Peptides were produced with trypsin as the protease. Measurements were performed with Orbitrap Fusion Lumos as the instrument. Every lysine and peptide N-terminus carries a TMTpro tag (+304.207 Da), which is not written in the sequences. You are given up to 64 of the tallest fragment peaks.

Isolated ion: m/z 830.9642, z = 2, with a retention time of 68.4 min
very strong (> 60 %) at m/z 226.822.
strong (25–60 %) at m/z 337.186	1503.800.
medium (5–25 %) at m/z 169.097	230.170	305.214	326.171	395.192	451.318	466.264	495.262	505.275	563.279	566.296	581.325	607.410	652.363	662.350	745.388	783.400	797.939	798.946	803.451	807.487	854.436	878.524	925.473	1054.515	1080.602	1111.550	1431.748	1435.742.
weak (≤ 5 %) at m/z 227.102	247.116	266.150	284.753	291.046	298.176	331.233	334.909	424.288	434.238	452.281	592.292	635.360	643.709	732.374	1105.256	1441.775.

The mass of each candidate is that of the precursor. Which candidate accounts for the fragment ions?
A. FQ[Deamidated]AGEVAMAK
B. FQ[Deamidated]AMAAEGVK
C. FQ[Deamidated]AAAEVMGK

B.

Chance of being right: 99%
Peak annotations:
451.318  y1
581.325  b2
783.400  b4
854.436  b5
652.363  b3
305.214  tag ion
1054.515  b7
607.410  y3
925.473  b6
807.487  y5
1080.602  y8
878.524  y6
452.281  b1
424.288  a1